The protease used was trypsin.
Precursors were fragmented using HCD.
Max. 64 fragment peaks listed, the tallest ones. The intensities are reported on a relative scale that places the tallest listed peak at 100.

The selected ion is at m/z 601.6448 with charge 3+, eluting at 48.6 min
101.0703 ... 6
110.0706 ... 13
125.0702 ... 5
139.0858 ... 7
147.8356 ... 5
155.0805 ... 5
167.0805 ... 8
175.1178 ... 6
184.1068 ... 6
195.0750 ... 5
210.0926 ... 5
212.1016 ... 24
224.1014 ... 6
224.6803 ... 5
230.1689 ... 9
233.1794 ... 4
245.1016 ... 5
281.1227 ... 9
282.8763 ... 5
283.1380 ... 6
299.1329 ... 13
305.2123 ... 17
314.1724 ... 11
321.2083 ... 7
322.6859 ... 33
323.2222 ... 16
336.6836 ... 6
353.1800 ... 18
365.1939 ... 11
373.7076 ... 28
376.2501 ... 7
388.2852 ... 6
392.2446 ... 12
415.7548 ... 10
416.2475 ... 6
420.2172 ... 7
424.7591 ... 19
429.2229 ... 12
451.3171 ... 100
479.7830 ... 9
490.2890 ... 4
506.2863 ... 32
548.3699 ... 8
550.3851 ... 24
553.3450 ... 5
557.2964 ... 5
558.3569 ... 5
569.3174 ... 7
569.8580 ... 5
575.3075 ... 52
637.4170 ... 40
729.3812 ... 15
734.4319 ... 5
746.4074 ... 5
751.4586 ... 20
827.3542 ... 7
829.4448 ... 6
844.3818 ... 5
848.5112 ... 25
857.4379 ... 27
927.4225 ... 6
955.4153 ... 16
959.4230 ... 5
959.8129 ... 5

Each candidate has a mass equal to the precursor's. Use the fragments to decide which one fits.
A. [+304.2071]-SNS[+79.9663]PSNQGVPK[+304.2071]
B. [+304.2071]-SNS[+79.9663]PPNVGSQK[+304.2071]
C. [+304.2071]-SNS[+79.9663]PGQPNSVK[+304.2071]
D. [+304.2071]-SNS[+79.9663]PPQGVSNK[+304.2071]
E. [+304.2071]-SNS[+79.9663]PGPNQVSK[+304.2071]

C

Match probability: 0.99
Assignments: 451.3171: y1, 550.3851: y2, 637.4170: y3, 751.4586: y4, 848.5112: y5, 424.7591: y5++, 392.2446: b1, 506.2863: b2, 827.3542: b5, 955.4153: b6, 734.4319: y4-NH3, 415.7548: y5-H2O++, 416.2475: y5-NH3++, 479.7830: y6-H2O++, 575.3075: b3-H3PO4, 729.3812: b5-H3PO4, 857.4379: b6-H3PO4, 927.4225: a6, 155.0805: internal PG, 184.1068: internal PN-CO, 212.1016: internal PN, 281.1227: internal PNS-H2O, 283.1380: internal PGQ, 299.1329: internal PNS, 101.0703: immonium Q, 305.2123: intact tag